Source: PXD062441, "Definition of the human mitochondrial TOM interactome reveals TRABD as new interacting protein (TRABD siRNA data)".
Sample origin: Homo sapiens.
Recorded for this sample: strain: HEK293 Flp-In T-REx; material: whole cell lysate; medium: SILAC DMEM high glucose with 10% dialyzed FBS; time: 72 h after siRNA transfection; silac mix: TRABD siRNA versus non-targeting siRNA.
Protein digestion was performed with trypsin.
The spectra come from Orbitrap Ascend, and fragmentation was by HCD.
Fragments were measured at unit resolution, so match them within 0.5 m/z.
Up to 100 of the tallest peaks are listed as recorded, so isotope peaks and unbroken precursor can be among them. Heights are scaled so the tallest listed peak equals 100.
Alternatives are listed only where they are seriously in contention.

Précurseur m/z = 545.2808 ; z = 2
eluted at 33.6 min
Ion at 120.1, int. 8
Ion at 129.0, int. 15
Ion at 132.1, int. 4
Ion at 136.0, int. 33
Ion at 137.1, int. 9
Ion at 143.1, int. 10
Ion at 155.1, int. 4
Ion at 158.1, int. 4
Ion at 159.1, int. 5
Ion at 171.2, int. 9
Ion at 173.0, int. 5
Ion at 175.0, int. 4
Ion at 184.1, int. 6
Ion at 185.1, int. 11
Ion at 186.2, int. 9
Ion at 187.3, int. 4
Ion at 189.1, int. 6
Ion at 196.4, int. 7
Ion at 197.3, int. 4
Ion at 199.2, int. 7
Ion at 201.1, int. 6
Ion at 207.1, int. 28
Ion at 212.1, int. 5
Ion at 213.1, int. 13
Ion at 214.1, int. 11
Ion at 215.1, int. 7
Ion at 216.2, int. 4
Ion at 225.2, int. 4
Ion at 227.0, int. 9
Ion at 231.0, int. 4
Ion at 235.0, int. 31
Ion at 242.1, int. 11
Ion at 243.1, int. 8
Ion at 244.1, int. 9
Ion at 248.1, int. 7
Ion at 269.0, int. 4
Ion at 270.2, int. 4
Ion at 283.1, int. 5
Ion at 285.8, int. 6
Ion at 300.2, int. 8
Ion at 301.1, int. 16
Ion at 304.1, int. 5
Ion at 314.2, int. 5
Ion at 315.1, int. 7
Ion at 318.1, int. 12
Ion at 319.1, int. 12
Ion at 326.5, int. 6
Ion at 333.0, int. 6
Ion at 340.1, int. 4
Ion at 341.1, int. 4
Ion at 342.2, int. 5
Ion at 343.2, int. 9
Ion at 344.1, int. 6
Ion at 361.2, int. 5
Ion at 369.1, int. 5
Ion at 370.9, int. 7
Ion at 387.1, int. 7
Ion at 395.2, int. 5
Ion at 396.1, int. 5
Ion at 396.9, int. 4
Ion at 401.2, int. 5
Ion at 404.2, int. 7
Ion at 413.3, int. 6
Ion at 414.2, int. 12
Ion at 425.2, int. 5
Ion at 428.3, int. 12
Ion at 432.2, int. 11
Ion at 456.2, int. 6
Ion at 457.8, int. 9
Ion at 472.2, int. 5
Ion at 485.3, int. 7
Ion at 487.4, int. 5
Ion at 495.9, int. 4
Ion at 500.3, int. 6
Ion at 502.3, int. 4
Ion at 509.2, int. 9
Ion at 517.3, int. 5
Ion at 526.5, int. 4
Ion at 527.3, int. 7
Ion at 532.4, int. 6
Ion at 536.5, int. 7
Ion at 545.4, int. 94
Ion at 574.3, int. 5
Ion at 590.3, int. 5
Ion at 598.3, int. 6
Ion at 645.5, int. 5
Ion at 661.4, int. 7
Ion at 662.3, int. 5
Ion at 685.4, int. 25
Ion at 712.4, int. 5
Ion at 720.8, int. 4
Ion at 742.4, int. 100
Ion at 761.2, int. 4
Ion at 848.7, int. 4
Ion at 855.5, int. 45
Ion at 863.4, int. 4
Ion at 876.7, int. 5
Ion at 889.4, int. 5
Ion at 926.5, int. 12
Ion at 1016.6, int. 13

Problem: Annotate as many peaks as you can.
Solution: 185.1 [y1], 207.1 [a2], 225.2 [y2-NH3], 235.0 [b2], 242.1 [y2], 343.2 [y6^2], 428.3 [y8^2], 485.3 [y4], 598.3 [y5], 685.4 [y6], 742.4 [y7], 855.5 [y8], 926.5 [y9]

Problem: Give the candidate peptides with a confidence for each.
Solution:
- YAIGSLNEGR[+10.0083] - 99%

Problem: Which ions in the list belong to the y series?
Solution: y1, y2, y4, y5, y6, y7, y8 and y9.

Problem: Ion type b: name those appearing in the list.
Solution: b2.

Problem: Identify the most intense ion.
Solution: At m/z 742.4: y7, corresponding to the last 7 residues (GSLNEGR), charge 1+.